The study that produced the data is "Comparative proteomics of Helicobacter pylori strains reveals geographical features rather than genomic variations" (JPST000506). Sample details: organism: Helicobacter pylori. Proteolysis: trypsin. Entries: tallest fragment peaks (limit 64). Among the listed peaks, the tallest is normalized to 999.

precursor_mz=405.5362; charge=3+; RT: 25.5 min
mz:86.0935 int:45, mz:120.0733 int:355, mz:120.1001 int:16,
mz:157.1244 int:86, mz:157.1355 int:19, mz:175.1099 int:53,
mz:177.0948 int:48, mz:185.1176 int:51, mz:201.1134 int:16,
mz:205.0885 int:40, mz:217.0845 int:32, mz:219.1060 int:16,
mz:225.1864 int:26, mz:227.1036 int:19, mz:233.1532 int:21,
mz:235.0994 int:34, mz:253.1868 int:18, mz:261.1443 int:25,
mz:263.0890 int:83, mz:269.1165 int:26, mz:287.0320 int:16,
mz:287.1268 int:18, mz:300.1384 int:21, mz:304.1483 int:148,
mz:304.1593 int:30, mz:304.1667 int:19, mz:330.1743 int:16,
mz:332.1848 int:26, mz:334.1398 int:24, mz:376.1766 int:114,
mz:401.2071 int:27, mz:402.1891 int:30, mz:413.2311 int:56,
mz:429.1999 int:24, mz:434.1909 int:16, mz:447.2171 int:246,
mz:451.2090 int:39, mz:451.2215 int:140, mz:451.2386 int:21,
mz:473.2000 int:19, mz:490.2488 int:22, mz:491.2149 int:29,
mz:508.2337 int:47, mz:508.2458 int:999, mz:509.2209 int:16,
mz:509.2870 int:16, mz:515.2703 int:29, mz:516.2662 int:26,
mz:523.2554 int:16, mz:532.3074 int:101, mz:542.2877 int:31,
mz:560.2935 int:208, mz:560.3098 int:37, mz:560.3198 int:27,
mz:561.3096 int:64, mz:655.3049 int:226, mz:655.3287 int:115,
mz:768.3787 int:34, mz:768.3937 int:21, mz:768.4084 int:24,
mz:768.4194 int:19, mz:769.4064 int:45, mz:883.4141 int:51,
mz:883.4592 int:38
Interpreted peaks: 304.1593 y2 +ER | 451.2215 y3 +F | 508.2458 y4 +G | 655.3287 y5 +F | 768.4084 y6 +L | 883.4141 y7 +D | 447.2171 b4 | 560.3098 b5 +L | 287.1268 y2-NH3 | 434.1909 y3-NH3 | 490.2488 y4-H2O | 491.2149 y4-NH3 | 542.2877 b5-H2O | 157.1355 a2 | 532.3074 a5 | 86.0935 L/I immonium
Assignment: ALFDLFGFER
P(correct): 99%
Mods: none
Calculated monoisotopic mass: 1213.6132 Da
Bond coverage: 6 of 9
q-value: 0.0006
Species: Helicobacter pylori
Observed mass: 1213.587 Da
Order not fixed by the main ion series: A1-F3, E9-R10